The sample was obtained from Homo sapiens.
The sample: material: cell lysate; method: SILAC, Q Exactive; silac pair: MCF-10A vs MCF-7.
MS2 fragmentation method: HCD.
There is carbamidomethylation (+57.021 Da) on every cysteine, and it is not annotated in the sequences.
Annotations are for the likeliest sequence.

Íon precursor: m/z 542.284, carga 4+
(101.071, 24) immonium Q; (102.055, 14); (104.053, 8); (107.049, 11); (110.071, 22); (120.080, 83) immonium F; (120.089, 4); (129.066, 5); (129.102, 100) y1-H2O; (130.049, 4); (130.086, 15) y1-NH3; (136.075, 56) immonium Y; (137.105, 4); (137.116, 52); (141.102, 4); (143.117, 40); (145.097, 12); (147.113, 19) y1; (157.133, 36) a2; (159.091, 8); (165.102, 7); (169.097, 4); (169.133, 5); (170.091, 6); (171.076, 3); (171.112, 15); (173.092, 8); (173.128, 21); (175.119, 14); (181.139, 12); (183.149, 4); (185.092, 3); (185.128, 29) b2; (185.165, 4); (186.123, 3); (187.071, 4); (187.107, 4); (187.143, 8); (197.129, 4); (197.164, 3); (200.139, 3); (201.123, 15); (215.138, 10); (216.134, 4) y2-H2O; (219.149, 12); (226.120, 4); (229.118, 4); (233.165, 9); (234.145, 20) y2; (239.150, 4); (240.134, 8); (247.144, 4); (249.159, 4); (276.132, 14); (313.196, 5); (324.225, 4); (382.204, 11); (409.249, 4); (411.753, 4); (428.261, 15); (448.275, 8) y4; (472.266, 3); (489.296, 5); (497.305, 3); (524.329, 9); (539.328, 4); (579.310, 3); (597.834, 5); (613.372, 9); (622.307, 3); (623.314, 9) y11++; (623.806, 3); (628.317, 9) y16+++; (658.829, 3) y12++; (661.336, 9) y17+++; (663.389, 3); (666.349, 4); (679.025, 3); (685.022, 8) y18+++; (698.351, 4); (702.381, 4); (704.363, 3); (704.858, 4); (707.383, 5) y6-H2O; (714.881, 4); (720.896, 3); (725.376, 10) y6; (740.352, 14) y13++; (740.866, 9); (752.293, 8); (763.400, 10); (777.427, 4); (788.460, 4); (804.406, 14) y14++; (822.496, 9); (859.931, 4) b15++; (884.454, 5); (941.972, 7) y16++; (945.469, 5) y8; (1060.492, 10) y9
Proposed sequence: IAVFQKYAGKDGYNYTLSK
How sure: secure
Source protein: Protein S100-A11 (S100A11, P31949)
Location: 18-36
Observed mass: 2165.107 Da